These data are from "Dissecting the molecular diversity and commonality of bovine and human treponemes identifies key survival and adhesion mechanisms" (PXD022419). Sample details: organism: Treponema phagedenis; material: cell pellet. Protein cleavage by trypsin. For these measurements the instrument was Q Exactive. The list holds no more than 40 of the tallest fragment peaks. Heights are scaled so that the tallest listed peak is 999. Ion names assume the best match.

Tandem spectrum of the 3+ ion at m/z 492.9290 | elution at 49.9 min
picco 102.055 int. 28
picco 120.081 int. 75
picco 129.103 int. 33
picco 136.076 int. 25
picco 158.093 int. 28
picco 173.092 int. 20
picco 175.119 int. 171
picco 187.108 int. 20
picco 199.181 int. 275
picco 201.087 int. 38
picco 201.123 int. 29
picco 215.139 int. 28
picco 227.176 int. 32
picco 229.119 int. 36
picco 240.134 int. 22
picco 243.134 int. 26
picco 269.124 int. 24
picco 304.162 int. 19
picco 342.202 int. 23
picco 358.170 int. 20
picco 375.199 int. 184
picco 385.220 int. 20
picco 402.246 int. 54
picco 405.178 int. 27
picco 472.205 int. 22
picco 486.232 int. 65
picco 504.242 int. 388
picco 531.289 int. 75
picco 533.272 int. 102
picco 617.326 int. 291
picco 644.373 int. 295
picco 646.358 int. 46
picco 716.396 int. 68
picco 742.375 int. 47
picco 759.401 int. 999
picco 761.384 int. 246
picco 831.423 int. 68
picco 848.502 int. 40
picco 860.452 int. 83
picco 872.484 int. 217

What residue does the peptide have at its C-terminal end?
R, arginine.

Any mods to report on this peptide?
No, none to report.

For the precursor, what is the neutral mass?
Neutral mass = 3 × (m/z − 1.00728) = 1475.765 Da.

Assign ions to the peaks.
175.119 is y1, 304.162 is y2, 375.199 is y3, 504.242 is y4, 617.326 is y5, 716.396 is y6, 831.423 is y7, 533.272 is b4, 646.358 is b5, 761.384 is b6, 860.452 is b7, 158.093 is y1-NH3, 358.170 is y3-NH3, 486.232 is y4-H2O, 240.134 is b2-NH3, 120.081 is b2-H2O++, 173.092 is int(EA-CO), 201.087 is int(EA), 201.123 is int(ID-CO), 215.139 is int(LE-CO), 229.119 is int(ID), 243.134 is int(LE), 405.178 is int(QEF), 102.055 is E immonium

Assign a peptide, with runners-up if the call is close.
{"KQEFIDVLEAER": "high"}
Probably mixed in: IIDLENIR/2 at m/z 493.29, with 227.176 is b2, 342.202 is b3, 402.246 is y3, 531.289 is y4, 644.373 is y5, 759.401 is y6, 872.484 is y7